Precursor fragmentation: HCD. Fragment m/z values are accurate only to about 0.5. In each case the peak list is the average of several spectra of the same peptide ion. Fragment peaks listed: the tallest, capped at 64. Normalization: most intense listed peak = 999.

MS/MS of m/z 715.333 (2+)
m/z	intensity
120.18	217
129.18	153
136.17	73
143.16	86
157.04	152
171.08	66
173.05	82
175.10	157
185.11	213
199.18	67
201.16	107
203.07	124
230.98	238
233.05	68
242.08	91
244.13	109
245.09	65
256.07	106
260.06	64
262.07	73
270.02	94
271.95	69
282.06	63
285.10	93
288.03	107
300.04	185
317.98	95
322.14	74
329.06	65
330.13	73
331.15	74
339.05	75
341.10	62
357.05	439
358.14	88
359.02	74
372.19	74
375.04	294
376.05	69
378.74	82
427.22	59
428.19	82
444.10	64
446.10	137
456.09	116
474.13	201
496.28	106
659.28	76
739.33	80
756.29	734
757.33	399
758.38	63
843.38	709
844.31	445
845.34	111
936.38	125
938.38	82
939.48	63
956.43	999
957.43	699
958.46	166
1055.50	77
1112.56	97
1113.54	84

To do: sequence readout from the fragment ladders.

The precursor's neutral mass is 1428.651 Da, given m/z 715.333 and charge 2+.

Beginning at water plus a proton (19.018), read the y ions from the C-terminus:
y1 175.10: +156.08 = R
y2 262.07: +86.97 = S
y? 496.28: +234.21 = an unread stretch
y? 659.28: +163.00 = Y
y? 756.29: +97.01 = P
y? 843.38: +87.09 = S
y? 956.43: +113.05 = L/I
y? 1055.50: +99.07 = V
y? 1112.56: +57.06 = G
From the last y ion to the whole peptide (MH+): 317.10 = a gap that may be M + W (this step gives no order)

b ions in order from the N-terminus, measured from a proton (1.007):
b2 230.98: +229.97 = a gap that may be D + D, or E + T, or M + V (this step gives no order)
b3 317.98: +87.00 = S
b4 375.04: +57.06 = G
b5 474.13: +99.09 = V

That gives [gap 229.97]SGVLSPY[gap 234.21]SR; these steps do not settle the rest. I and L are not distinguished.

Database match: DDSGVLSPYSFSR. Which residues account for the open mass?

229.97 = DD (calculated 230.054)
234.21 = SF (calculated 234.100)
Whole peptide: calculated 1428.652 Da, measured 1428.651.

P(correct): 0.99
Annotation: {"y8": 956.43, "y6": 756.29, "y7": 843.38, "y8 M+1": 957.43, "y7 M+1": 844.31, "b4-H2O": 357.05, "y6 M+1": 757.33, "b4": 375.04, "b2": 230.98, "immonium F": 120.18, "b5": 474.13, "b3-H2O": 300.04, "y1": 175.10, "y1-H2O": 157.04, "a5": 446.10, "a2": 203.07, "b5-H2O": 456.09, "y2-H2O": 244.13, "y4": 496.28, "y10": 1112.56, "b3": 317.98, "b4-H2O M+1": 358.14, "y10 M+1": 1113.54, "y6²⁺": 378.74, "y8-H2O": 938.38, "y6-NH3": 739.33, "y9": 1055.50, "y5": 659.28, "immonium Y": 136.17, "y2": 262.07, "b4 M+1": 376.05}